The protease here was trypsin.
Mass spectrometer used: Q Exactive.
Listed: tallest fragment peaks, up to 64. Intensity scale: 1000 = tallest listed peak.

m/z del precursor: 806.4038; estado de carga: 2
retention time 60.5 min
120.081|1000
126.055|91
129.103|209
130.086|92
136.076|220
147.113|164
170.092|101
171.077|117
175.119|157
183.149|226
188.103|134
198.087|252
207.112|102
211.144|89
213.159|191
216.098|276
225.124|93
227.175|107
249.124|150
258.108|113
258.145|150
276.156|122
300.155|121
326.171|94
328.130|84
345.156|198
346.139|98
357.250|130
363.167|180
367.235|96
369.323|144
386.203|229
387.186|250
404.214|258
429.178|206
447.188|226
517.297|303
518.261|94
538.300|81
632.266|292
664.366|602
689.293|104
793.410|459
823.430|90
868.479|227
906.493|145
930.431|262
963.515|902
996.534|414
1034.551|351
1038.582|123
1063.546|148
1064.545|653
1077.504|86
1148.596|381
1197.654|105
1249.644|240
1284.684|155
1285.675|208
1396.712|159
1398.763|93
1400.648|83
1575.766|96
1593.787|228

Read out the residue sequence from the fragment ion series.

The precursor has m/z 806.4038 and charge 2+, which gives a neutral mass of 1610.793 Da.

y ladder, starting at 19.018 for water plus a proton, read from the C-terminus:
y1 147.113: +128.095 = K
y2 276.156: +129.043 = E
y3 404.214: +128.058 = Q
y4 517.297: +113.083 = L/I
y5 664.366: +147.069 = F
y6 793.410: +129.044 = E
y7 906.493: +113.083 = L/I
y8 963.515: +57.022 = G
y9 1034.551: +71.036 = A
y10 1148.596: +114.045 = N
y11 1249.644: +101.048 = T
y12 1396.712: +147.068 = F
Gap from the last y ion to MH+: 215.09 = maybe N + T, or Q + S; order not shown

The b-ion series, read from the N-terminus, with a start of 1.007 (one proton):
b2 216.098: +215.091 = maybe N + T, or Q + S; order not shown
b3 363.167: +147.069 = F

These steps get as far as {215.091}FTNAGLEFLQEK, leaving the gaps open. Read L as L or I.

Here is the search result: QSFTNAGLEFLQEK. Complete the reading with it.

QS weighs 215.091, for the gap of 215.091.
Its calculated mass is 1610.794 Da, and the precursor gives 1610.793.

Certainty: almost certain
Annotated peaks: 147.113 = y1, 276.156 = y2, 404.214 = y3, 517.297 = y4, 664.366 = y5, 793.410 = y6, 906.493 = y7, 963.515 = y8, 1034.551 = y9, 1148.596 = y10, 1249.644 = y11, 1396.712 = y12, 216.098 = b2, 363.167 = b3, 129.103 = y1-H2O, 130.086 = y1-NH3, 258.145 = y2-H2O, 386.203 = y3-H2O, 387.186 = y3-NH3, 198.087 = b2-H2O, 345.156 = b3-H2O, 346.139 = b3-NH3, 447.188 = b4-NH3, 632.266 = b6-NH3, 689.293 = b7-NH3, 930.431 = b9-H2O, 1077.504 = b10-H2O, 188.103 = a2, 249.124 = internal FT, 258.108 = internal QE, 300.155 = internal GLE, 518.261 = internal EFLQ, 120.081 = imm. F